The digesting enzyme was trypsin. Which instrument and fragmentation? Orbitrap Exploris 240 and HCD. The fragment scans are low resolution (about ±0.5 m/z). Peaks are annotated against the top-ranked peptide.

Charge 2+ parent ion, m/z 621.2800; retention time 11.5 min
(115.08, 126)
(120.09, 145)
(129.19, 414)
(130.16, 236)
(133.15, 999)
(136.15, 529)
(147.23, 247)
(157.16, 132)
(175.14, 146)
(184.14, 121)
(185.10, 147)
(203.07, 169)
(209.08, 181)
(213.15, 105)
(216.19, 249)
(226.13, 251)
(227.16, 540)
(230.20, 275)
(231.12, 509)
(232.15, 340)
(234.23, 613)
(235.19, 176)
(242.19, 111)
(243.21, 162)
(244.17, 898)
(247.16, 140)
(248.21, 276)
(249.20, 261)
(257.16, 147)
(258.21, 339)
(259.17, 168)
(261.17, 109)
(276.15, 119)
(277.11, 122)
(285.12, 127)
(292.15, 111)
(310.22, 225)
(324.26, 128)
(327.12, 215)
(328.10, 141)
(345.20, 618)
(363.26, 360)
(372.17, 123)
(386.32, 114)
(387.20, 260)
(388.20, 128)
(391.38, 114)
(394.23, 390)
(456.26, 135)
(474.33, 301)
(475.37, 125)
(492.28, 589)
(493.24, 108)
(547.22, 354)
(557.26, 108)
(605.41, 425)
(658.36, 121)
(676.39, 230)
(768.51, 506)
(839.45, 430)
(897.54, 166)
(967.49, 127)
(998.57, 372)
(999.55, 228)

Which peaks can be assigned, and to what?
y1 at 147.23 | y2 at 234.23 | y3 at 363.26 | y4 at 492.28 | y5 at 605.41 | y6 at 768.51 | y7 at 897.54 | y8 at 998.57 | b2 at 244.17 | b3 at 345.20 | b4 at 474.33 | y1-H2O at 129.19 | b2-H2O at 226.13 | b2-NH3 at 227.16 | b3-H2O at 327.12 | b4-H2O at 456.26 | a2 or y2-H2O at 216.19 | immonium Y at 136.15 | b4 M+1 at 475.37 | y4 M+1 at 493.24 | y8 M+1 at 999.55

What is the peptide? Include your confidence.
DQTEYLEESK 0.99

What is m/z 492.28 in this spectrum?
m/z 492.28 represents y4, namely the last 4 residues (EESK), charge 1+.